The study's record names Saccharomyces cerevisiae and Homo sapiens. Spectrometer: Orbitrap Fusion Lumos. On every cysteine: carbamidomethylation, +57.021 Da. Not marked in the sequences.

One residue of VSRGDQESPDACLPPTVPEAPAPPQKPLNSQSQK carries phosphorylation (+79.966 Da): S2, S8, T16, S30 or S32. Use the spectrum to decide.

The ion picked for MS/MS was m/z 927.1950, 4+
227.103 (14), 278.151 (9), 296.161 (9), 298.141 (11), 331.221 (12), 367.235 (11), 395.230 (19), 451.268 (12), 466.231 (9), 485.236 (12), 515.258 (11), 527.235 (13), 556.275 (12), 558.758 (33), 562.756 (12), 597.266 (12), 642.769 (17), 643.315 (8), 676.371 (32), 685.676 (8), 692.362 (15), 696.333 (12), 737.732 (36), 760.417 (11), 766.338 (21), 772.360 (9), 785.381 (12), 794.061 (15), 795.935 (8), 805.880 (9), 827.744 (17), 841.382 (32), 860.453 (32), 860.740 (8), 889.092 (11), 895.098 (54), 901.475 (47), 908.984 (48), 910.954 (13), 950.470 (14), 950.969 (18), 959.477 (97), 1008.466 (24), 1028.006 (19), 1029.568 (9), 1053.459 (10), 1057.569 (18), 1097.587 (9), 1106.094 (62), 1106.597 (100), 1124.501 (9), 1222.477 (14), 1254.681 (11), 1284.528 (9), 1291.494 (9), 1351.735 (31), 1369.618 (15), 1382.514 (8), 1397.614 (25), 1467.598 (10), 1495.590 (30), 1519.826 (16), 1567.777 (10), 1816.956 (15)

The answer is S8, corresponding to VSRGDQES[+79.9663]PDACLPPTVPEAPAPPQKPLNSQSQK. Supporting ion data: b5 at 515.258, b6 at 643.315 and b7 at 772.360. Fit: S8, not S2. Evidence: y21+++ at 737.732, y20++ at 1057.569 and y21++ at 1106.094. Fits S8. Does not fit T16. Take y8 at 901.475, y17++ at 908.984 and y21++ at 1106.094: this evidence fits S8 and not S30.

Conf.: high, 99%
Peak assignments: 901.48 y8, 1029.57 y9 +K, 1254.68 y11 +PQ, 1351.74 y12 +P, 676.37 y12++, 1519.83 y14 +PA, 760.42 y14++, 795.94 y15++ +A, 860.45 y16++ +E, 1816.96 y17 +P, 908.98 y17++, 1057.57 y20++ +PTV, 1106.09 y21++ +P, 737.73 y21+++, 515.26 b5, 643.32 b6 +Q, 772.36 b7 +E, 1222.48 b11, 1382.51 b12 +C, 1495.59 b13 +L, 1097.59 y21-NH3++, 841.38 b8-H3PO4, 1053.46 b10-H3PO4, 527.24 b10-H3PO4++, 1124.50 b11-H3PO4, 562.76 b11-H3PO4++, 1284.53 b12-H3PO4, 642.77 b12-H3PO4++, 1397.61 b13-H3PO4, 1467.60 a13, 227.10 PE internal, 278.15 PPT-H2O internal, 296.16 PPT internal, 298.14 PEA internal, 395.23 PPTV internal, 451.27 PPQK internal, 466.23 PEAPA internal, 1106.60 y21++ M+1